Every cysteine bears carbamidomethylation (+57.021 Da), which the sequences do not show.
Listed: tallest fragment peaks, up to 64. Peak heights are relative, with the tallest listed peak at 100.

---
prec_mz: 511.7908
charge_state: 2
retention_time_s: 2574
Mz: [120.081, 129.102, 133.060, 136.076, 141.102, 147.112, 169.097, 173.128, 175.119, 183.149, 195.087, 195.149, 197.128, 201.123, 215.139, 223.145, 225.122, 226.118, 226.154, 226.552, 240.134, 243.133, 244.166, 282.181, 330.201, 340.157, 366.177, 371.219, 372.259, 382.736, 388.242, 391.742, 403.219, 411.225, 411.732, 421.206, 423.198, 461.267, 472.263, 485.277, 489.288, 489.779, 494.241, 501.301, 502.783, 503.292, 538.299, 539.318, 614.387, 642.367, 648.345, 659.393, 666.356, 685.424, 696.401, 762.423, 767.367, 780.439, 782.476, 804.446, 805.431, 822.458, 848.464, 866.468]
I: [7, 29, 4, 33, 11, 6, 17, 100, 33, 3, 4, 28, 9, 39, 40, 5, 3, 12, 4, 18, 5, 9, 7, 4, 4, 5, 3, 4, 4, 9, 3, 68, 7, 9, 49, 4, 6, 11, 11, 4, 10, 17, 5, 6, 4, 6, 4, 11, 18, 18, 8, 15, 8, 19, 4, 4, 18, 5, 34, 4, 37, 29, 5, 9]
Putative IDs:
1) TVYGITGRR (confidence 99%)
Mods: none; Calculated mass: 1021.5669 Da; Precursor error: +0.2 ppm; Matched intensity: 51%; Backbone bonds with an ion: 7 of 8; From protein: Theronine dehydrogenase-like Zn-dependent dehydrogenase (Ferpe_1637, H9UDV2); Location: 294-302; Species: Fervidobacterium pennivorans; Observed mass: 1021.567 Da; Order not fixed by the main ion series: G7-R8
Peak labels: 136.08: imm(Y), 173.13: a_2, 175.12: y_1, 197.13: internal IT-H2O, 201.12: b_2, 215.14: internal IT, 330.20: y_6^2, 371.22: y_3-NH3, 388.24: y_3, 403.22: y_7-NH3^2, 411.73: y_7^2, 421.21: b_4, 461.27: y_8^2, 472.26: y_4-NH3, 489.29: y_4, 502.78: prec-H2O^2, 642.37: y_6-NH3, 659.39: y_6, 804.45: y_7-H2O, 805.43: y_7-NH3, 822.46: y_7, 848.46: b_8

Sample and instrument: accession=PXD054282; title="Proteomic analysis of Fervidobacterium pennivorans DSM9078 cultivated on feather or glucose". The sample is from Fervidobacterium pennivorans DSM 9078. The sample: strain: DSM 9078; genome: CP003260. Digestion of the proteins employed trypsin. What were the spectra measured on? Orbitrap Exploris 480.